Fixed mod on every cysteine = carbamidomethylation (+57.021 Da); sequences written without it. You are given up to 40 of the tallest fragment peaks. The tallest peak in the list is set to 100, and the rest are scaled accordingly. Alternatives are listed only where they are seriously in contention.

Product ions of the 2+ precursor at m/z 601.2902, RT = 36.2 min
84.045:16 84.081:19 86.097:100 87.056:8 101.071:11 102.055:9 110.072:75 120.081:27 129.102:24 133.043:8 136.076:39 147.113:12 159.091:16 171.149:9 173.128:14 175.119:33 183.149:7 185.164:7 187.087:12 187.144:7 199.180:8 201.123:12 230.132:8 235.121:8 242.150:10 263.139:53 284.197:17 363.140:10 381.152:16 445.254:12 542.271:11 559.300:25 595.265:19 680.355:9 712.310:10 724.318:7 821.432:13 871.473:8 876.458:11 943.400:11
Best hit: unknown

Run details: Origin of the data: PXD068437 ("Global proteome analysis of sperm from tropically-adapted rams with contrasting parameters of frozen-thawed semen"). The sample was obtained from Ovis aries. Label-free shotgun proteomics of sperm from tropically adapted hair rams classified as high or low semen freezability based on the loss of post-thaw motility. Each ram contributed two pooled sperm samples, from odd- and even-numbered collection days, each run in technical duplicate. The aim was to find proteins linked to sperm cryotolerance. The sample: strain: hair sheep. Digestion enzyme: trypsin. The peptides were measured on Q Exactive Plus.